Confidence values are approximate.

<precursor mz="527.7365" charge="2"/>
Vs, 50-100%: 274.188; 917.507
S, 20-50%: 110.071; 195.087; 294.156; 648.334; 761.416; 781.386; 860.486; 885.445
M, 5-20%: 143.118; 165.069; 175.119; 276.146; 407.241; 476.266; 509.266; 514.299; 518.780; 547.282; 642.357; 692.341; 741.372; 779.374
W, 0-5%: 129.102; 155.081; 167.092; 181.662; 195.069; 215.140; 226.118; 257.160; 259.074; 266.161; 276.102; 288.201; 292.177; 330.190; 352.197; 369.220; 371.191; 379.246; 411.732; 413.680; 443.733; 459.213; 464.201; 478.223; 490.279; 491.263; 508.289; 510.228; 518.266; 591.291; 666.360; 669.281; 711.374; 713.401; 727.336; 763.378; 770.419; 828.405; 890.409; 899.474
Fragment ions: y1 (175.119), b2-NH3 (259.074), b2 (276.102), y2 (288.201), y4 (476.266), y5 (591.291), y6 (692.341), y7 (779.374), y8-NH3 (890.409)
Candidates:
1) M[+15.9949]QSTDGMIR (probable, 90%)
Mods: oxidation on M1
Formula: C40H71N13O16S2
Calculated monoisotopic mass: 1053.4583 Da
Mass error: +0.1 ppm
Explained intensity: 9%
Bond coverage: 6 of 8
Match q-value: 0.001
Source protein: Pyruvate kinase (pyk, P9WKE5)
Position in protein: 419-427
Organism: Mycobacterium tuberculosis
Order not fixed by the main ion series: M1-Q2, G6-M7
Looks chimeric with: HGVITSADVR/2 at m/z 527.79, with b2 (195.087), y2 (274.188), b3 (294.156), b4 (407.241), b5 (508.289), y5 (547.282), y6 (648.334), b7 (666.360), y7 (761.416), b8 (781.386), y8 (860.486), y9 (917.507)

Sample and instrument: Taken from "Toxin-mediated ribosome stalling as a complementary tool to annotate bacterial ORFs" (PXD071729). The origin of the sample is Mycobacterium tuberculosis H37Rv. Peptides were generated by digestion with trypsin. The peptides were measured on Orbitrap Eclipse.